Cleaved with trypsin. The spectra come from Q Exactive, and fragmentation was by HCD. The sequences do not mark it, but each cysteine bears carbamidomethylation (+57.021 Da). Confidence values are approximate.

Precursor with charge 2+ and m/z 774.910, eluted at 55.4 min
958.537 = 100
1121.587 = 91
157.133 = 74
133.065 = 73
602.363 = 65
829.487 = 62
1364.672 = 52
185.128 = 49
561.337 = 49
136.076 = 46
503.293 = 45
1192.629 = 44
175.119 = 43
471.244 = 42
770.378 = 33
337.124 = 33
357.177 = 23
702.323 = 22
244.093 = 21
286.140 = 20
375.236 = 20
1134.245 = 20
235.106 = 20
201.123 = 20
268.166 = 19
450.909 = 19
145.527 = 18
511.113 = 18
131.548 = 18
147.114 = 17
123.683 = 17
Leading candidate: ALGDAYENLVQTVR, 0.99
Formula: C67H109N19O23
Explained intensity: 67%
Backbone bonds with an ion: 9 of 13
Observed mass: 1547.805 Da
Assigned peaks:
y1	175.119
y3	375.236
y4	503.293
y5	602.363
y7	829.487
y8	958.537
y9	1121.587
y10	1192.629
y12	1364.672
b2	185.128
b4	357.177
a2	157.133
int. TV	201.123
int. AY	235.106
int. EN	244.093
int. LGD	286.140
imm. Y	136.076